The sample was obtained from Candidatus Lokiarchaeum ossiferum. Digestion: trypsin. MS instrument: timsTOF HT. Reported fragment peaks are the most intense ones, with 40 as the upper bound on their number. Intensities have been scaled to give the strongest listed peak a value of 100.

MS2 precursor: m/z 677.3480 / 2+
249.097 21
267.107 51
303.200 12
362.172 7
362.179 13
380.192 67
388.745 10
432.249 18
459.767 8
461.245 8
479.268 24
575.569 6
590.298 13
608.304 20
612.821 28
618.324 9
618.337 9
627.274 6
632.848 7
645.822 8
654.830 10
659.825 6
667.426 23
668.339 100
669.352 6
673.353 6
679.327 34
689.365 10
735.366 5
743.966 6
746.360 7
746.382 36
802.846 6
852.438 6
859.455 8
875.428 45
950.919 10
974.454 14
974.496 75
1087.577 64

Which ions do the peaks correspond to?
303.20 (y(3)), 432.25 (y(4)), 618.32 (y(5)), 689.37 (y(6)), 746.38 (y(7)), 875.43 (y(8)), 974.50 (y(9)), 1087.58 (y(10)), 612.82 (y(11) 2+), 267.11 (b(2)), 380.19 (b(3)), 479.27 (b(4)), 608.30 (b(5)), 249.10 (b(2)-H2O), 362.18 (b(3)-H2O), 461.25 (b(4)-H2O), 590.30 (b(5)-H2O), 668.34 (p-H2O 2+)

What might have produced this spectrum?
EHIVEGAWEVGK [0.99]

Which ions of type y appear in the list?
y3, y4, y5, y6, y7, y8, y9, y10 and y11.

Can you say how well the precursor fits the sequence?
The expected m/z is 677.3435, making the error +6.6 ppm.

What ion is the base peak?
The signal at m/z 668.339 corresponds to p-H2O 2+, namely the whole peptide after loss of water.